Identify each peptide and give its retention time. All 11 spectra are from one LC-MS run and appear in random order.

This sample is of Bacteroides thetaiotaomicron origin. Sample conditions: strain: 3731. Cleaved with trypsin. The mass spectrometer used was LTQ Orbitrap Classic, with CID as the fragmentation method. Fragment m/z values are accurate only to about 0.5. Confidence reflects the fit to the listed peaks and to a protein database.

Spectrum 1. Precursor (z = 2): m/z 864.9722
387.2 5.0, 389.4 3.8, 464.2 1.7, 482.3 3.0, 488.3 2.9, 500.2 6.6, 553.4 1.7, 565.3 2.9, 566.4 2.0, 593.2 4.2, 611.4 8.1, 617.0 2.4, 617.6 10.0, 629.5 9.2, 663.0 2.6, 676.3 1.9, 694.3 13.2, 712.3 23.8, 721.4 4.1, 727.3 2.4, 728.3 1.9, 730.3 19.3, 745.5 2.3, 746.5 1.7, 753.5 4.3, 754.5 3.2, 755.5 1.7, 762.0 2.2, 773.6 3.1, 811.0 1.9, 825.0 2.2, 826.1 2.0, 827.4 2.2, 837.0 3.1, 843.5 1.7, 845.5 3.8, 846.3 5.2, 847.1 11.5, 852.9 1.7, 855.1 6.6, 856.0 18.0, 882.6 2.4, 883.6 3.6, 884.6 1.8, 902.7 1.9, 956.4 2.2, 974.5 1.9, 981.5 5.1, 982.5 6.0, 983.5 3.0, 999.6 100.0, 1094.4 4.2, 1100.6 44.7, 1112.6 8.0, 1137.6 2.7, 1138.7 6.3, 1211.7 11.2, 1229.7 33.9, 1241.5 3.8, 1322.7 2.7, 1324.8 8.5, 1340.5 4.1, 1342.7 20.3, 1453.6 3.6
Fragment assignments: b4 387.2; y3 389.4; b5-H2O 482.3; y4 488.3; b5 500.2; b6-H2O 611.4; y5 617.6; b6 629.5; b7-H2O 712.3; y13 2+ 721.4; b7 730.3; y7 773.6; b8 827.4; prec-H2O 2+ 856.0; b9 956.4; y9-H2O 981.5; y9-NH3 982.5; y9-NH3 13C 983.5; y9 999.6; y10 1100.6; b11 1112.6; y11-H2O 1211.7; y11 1229.7; b12 1241.5; b13-H2O 1322.7; y12-H2O 1324.8; b13 1340.5; y12 1342.7
Match: STVVIETPEGVEVLTR
Match probability: 99%
Eluted at 62.6 min

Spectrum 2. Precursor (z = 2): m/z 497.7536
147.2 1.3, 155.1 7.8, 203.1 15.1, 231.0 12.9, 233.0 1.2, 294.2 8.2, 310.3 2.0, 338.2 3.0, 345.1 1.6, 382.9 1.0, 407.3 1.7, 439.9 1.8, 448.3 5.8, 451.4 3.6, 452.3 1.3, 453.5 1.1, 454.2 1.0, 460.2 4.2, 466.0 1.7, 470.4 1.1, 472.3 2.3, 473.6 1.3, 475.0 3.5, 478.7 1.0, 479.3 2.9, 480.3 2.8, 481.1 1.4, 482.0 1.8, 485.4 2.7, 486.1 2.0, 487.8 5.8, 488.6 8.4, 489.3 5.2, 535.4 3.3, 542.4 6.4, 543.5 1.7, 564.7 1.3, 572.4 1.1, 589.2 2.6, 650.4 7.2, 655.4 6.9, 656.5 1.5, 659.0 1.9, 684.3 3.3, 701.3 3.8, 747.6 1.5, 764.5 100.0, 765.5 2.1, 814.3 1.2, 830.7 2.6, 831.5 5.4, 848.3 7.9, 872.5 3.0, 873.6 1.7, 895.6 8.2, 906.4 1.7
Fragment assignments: a2 203.1; b2 231.0; y2 294.2; y7 2+ 448.3; b4 460.2; prec-H2O 2+ 488.6; y4 535.4; y5 650.4; b6-NH3 684.3; b6 701.3; y6 764.5; y6 13C 765.5; b7-NH3 831.5; b7 848.3; y7 895.6
Match: VMNDQLFK
Match probability: 99%
Eluted at 42.9 min

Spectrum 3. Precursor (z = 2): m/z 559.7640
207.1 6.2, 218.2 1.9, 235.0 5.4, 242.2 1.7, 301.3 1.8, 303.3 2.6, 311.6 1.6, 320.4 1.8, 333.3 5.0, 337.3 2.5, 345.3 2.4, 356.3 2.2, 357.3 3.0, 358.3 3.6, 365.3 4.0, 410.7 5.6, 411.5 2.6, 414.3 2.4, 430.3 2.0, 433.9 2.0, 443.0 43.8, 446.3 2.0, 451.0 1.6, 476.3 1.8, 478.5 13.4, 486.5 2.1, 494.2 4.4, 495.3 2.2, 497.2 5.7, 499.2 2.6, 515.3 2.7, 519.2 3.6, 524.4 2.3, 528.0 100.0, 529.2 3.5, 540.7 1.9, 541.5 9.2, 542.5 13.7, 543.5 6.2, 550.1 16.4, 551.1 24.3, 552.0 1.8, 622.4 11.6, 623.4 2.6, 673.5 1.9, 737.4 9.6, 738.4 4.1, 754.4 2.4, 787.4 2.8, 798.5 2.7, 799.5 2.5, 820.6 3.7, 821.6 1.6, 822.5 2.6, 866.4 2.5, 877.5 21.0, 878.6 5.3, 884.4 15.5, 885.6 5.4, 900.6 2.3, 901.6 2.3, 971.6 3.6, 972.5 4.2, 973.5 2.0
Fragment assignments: a2 207.1; b2 235.0; y3 365.3; y7 2+ 443.0; y8 2+ 478.5; y4 494.2; b4 497.2; prec-H2O 2+ 551.1; y5 622.4; y5 13C 623.4; y6 737.4; y6 13C 738.4; b6 754.4; y7-H2O 866.4; y7 884.4; y7 13C 885.6; b7 901.6; b8 972.5; b8 13C 973.5
Match: YAFDKEM[+15.9949]AK
Match probability: 99%
Eluted at 26.1 min

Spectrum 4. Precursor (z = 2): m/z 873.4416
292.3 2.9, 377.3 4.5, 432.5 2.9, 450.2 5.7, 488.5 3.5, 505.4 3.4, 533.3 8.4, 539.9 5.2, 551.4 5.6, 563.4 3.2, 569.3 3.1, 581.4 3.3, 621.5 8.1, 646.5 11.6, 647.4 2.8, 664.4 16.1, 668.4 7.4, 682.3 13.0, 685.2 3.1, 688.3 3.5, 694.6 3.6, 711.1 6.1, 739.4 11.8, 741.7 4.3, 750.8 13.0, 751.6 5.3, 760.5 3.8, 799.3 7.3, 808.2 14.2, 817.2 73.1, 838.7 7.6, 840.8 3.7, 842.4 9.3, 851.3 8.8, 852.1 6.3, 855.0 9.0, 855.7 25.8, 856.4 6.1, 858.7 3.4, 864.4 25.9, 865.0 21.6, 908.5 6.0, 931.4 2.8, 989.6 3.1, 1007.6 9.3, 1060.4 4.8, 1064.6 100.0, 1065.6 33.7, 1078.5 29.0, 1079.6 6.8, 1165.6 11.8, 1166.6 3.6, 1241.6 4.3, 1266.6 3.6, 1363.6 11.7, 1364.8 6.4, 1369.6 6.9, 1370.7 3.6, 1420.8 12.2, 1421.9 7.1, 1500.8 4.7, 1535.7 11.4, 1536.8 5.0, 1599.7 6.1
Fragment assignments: y3 377.3; y4 505.4; y9 2+ 533.3; b6-H2O 563.4; b6 581.4; b7-H2O 664.4; y5 668.4; b7 682.3; y13 2+ 711.1; y6 739.4; y15 2+ 817.2; prec-H2O 2+ 864.4; b9 908.5; b10-H2O 989.6; b10 1007.6; y9 1064.6; y9 13C 1065.6; b11 1078.5; b11 13C 1079.6; y10 1165.6; y10 13C 1166.6; b12 1241.6; y11 1266.6; y12 1363.6; y12 13C 1364.8; b13 1369.6; b13 13C 1370.7; y13 1420.8; y13 13C 1421.9; b14 1500.8; y14 1535.7; y14 13C 1536.8; b15 1599.7
Match: IPDGPTTPEVAYQMVK
Match probability: 99%
Eluted at 55.3 min

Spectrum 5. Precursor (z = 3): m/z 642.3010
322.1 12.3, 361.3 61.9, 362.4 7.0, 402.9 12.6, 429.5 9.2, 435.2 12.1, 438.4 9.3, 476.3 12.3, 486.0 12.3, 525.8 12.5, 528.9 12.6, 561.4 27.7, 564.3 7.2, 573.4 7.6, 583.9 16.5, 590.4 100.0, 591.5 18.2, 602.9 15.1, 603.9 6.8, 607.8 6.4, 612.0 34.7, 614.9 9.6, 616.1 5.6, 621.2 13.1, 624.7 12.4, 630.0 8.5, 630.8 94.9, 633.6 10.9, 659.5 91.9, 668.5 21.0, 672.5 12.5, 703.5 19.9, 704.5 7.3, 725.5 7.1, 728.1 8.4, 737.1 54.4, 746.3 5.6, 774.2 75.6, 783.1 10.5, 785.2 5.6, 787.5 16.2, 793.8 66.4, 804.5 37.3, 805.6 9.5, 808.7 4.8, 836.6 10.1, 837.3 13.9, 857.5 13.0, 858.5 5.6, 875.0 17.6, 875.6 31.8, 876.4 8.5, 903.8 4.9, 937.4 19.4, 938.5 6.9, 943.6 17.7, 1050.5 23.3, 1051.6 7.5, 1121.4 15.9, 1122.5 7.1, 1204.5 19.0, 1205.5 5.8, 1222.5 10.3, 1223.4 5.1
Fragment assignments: b3 322.1; y2 361.3; y2 13C 362.4; b4 435.2; y7 2+ 438.4; y3 476.3; y8-H2O 2+ 486.0; b9 2+ 525.8; b10 2+ 561.4; b5 564.3; y4-NH3 573.4; y4 590.4; y4 13C 591.5; b11-H2O 2+ 602.9; y10-H2O 2+ 607.8; b11 2+ 612.0; b12-H2O 2+ 659.5; b12 2+ 668.5; y11-H2O 2+ 672.5; y5 703.5; y5 13C 704.5; b13 2+ 725.5; y12-H2O 2+ 737.1; y12 2+ 746.3; b14-H2O 2+ 774.2; b14 2+ 783.1; y6-NH3 787.5; y6 804.5; y6 13C 805.6; y7-H2O 857.5; y7 875.6; y7 13C 876.4; b8 937.4; b8 13C 938.5; b9 1050.5; b9 13C 1051.6; b10 1121.4; b10 13C 1122.5; b11 1222.5; b11 13C 1223.4
Match: TGYIEEEDIATLNDWR
Match probability: 99%
Eluted at 70.1 min

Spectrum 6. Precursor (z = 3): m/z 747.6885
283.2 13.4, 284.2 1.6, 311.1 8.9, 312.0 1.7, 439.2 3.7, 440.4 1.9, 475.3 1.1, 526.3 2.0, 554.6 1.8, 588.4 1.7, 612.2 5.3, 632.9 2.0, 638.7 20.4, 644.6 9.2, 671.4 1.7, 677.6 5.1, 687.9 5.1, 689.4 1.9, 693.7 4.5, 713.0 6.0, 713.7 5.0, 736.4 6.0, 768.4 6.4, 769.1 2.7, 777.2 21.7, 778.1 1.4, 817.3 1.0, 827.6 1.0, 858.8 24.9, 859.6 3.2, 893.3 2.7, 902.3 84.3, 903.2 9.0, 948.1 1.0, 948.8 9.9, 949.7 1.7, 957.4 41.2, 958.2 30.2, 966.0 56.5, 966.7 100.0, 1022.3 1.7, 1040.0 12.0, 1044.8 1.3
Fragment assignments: a2 283.2; b2 311.1; b3 439.2; b4 526.3; y10 2+ 612.2; y16-H2O 3+ or y16-NH3 3+ 638.7; y16 3+ 644.6; y11 2+ 677.6; y12 2+ 713.0; y13 2+ 777.2; y14 2+ 858.8; y15 2+ 902.3; b15 2+ 948.8; y16 2+ 966.0
Match: YFQSYQAMDIDKYIEQAK
Match probability: 99%
Eluted at 70.1 min

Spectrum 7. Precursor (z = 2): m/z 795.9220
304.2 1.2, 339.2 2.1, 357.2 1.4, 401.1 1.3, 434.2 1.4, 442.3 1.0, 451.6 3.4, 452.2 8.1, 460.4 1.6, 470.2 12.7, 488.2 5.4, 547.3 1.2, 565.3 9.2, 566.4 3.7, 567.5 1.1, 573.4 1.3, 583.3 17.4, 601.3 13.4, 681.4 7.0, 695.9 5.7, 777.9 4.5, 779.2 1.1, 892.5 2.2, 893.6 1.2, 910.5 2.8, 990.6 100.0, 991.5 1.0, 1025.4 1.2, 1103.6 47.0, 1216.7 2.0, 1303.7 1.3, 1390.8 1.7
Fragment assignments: b4-H2O 357.2; b5-H2O 470.2; b5 488.2; b6-H2O 583.3; b6 601.3; y5 681.4; y12 2+ 695.9; b9-H2O 892.5; b9 910.5; y8 990.6; y8 13C 991.5; y9 1103.6; y10 1216.7
Match: SISSILPVIDDFER
Match probability: 99%
Eluted at 75.7 min

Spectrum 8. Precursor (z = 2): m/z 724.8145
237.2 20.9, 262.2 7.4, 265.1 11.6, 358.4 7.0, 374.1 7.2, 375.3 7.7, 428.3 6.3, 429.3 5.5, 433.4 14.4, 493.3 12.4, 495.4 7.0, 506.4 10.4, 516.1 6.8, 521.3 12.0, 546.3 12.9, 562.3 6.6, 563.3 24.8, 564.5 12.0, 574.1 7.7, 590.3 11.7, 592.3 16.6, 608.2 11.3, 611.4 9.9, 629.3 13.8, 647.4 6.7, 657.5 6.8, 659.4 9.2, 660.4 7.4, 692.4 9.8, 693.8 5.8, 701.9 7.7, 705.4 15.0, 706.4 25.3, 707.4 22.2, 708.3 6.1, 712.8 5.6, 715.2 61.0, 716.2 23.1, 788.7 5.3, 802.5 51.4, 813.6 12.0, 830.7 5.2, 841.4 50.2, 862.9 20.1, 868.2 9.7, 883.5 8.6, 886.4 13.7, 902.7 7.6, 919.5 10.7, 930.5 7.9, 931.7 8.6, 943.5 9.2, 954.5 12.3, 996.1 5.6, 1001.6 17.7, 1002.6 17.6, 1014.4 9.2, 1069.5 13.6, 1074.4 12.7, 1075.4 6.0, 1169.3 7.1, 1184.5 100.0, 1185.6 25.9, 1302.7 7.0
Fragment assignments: a2 237.2; y2 262.2; b2 265.1; y3 375.3; b4 495.4; y4 506.4; y5-NH3 546.3; y5 563.3; y5 13C 564.5; b5-H2O 590.3; b5 608.2; b6-H2O 705.4; y7 841.4; b7 886.4; b8 943.5; y8 954.5; y9 1069.5; b9 1074.4; b9 13C 1075.4; y10 1184.5; y10 13C 1185.6; b11 1302.7
Match: TYDDLDYGMLDK
Match probability: 99%
Eluted at 58.9 min

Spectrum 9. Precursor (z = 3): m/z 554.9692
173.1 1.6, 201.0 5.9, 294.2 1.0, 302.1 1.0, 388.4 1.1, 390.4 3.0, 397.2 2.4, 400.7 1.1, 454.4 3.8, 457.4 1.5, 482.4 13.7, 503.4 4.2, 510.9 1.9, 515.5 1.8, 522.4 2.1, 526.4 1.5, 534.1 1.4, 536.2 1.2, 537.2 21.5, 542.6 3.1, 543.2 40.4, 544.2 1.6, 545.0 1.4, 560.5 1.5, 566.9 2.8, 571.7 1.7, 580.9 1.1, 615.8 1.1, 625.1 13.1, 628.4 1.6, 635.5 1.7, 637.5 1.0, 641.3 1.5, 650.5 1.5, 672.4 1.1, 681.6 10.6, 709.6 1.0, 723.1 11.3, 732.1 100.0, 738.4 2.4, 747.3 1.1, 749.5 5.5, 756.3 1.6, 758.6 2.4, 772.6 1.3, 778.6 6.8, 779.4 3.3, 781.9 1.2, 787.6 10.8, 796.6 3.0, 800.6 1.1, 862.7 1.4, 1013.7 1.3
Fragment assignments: b2 201.0; b4-H2O 397.2; y7 2+ 454.4; y12-H2O 3+ 482.4; y4 503.4; y10 2+ 625.1; y11 2+ 681.6; y12-H2O 2+ 723.1; y12 2+ 732.1; b7-H2O 738.4; b13-H2O 2+ 749.5; b13 2+ 758.6; y13-H2O 2+ 787.6; y13 2+ 796.6
Match: AETLEVIKEFLNKE
Match probability: 99%
Eluted at 75.2 min

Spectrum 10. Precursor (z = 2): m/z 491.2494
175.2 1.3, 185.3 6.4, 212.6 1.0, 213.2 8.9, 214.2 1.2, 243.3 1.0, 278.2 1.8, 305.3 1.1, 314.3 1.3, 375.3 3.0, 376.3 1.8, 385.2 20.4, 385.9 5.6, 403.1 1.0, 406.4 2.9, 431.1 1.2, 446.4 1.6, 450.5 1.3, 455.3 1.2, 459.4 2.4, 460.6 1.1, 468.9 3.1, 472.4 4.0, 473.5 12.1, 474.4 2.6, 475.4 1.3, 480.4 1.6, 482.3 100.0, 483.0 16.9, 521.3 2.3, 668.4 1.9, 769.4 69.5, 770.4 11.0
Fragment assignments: a2 185.3; b2 213.2; y7 2+ 385.2; y4 406.4; prec-H2O 2+ 482.3; y5 521.3; y7 769.4; y7 13C 770.4
Match: LVTM[+15.9949]DTSAK
Match probability: 99%
Eluted at 11.1 min

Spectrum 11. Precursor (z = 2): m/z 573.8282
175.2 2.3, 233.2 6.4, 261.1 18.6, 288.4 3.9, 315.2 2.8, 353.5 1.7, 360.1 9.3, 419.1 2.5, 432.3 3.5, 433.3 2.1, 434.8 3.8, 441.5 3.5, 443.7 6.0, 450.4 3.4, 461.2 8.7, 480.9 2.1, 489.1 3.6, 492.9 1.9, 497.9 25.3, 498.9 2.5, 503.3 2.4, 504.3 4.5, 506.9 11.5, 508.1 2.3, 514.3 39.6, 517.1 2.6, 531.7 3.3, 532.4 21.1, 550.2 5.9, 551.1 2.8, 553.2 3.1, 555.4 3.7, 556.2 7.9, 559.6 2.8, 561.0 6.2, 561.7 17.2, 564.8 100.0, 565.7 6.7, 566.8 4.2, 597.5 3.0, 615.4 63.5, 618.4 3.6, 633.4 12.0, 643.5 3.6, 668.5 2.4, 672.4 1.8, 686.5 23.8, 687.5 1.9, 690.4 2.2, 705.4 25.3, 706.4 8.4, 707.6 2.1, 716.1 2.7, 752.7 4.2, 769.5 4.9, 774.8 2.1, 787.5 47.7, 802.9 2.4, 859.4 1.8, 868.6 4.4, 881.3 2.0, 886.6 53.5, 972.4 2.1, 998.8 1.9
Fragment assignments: y1 175.2; a2 233.2; b2 261.1; y2 288.4; b3 360.1; b4 461.2; a5 504.3; y4 514.3; b5 532.4; prec-H2O 2+ 564.8; y5-H2O 597.5; y5 615.4; b6 633.4; y6-H2O 668.5; y6 686.5; y6 13C 687.5; y7-H2O 769.5; y7 787.5; b8 859.4; y8-H2O 868.6; y8 886.6
Match: IFVTATPEIR
Match probability: 99%
Eluted at 48.5 min